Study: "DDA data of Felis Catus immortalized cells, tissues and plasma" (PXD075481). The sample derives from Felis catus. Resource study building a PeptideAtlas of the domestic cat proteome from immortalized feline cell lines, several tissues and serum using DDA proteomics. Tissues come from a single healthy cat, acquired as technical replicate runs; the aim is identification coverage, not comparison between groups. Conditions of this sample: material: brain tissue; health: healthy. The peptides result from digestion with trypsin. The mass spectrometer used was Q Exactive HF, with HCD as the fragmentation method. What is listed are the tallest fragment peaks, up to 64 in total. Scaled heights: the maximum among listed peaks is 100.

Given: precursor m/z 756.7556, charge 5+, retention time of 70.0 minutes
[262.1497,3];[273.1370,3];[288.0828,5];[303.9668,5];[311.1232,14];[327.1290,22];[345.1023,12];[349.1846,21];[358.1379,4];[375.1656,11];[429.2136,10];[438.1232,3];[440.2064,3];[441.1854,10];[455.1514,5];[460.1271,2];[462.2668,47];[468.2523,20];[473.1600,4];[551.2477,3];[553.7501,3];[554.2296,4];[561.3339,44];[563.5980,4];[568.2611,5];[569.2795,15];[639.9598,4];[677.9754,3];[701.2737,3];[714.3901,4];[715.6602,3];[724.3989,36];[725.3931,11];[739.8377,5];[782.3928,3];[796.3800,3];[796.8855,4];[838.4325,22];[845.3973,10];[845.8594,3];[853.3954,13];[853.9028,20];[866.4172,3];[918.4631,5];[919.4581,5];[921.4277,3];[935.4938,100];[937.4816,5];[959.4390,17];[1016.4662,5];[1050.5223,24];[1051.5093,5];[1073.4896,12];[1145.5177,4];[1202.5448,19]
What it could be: {"[Delta:H(2)C(2)]-HGGYKPSDEHKTDLNPDNLQGGDDLDPNYVLSSR": 0.80, "something unlisted": 0.20}
Ions assigned: 262.1497 [y_2], 288.0828 [int GDD], 327.1290 [int NPD], 345.1023 [int GGDD], 349.1846 [y_3], 358.1379 [int QGGD], 375.1656 [int PNY], 441.1854 [b_4], 462.2668 [y_4], 468.2523 [y_8(2+)], 561.3339 [y_5], 569.2795 [b_5], 639.9598 [b_17(3+)], 677.9754 [b_18(3+)], 715.6602 [b_19(3+)], 724.3989 [y_6], 739.8377 [b_13(2+)], 796.3800 [b_14(2+)], 796.8855 [b_14(2+) 13C], 838.4325 [y_7], 853.3954 [b_15(2+)], 853.9028 [b_15(2+) 13C], 866.4172 [y_16-NH3(2+)], 918.4631 [y_8-NH3], 935.4938 [y_8], 959.4390 [b_17(2+)], 1016.4662 [b_18(2+)], 1050.5223 [y_9], 1202.5448 [b_33(3+)]